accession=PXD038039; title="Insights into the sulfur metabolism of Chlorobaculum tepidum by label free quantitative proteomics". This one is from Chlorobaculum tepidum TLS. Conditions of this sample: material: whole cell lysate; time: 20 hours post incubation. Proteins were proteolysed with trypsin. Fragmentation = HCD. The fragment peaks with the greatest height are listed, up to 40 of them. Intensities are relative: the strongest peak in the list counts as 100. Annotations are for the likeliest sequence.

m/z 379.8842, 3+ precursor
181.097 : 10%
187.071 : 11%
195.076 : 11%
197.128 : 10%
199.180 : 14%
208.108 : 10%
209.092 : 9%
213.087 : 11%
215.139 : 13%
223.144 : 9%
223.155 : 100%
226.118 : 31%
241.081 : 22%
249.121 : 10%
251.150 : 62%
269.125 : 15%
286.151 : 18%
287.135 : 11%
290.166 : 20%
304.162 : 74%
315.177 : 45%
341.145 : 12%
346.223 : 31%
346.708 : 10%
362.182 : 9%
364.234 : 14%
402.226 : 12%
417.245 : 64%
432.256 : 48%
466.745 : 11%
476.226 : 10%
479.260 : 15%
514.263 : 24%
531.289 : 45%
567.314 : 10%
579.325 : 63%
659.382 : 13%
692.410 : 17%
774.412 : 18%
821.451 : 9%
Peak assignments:
m/z 223.155: a2
m/z 251.150: b2
m/z 286.151: y2-H2O
m/z 287.135: y2-NH3
m/z 304.162: y2
m/z 346.223: b3-H2O
m/z 364.234: b3
m/z 417.245: y3
m/z 479.260: b4
m/z 514.263: y4-NH3
m/z 531.289: y4
m/z 659.382: y5
m/z 774.412: y6
Interpretation: HIIDKNLER
Posterior probability: 0.99
Elemental formula: C49H84N16O15
Precursor mass error: +0.5 ppm
Explained intensity: 51%
From protein: Glutamyl-tRNA reductase (hemA, Q93ST4)
Position in protein: 306-314
Residues the ladder does not order: H1-I2, E8-R9
Probable co-eluting peptide: EGEELFKER, charge 3, m/z 379.52; its peaks: b2 187.071, y3 432.256, y4 579.325, y5 692.410, y6 821.451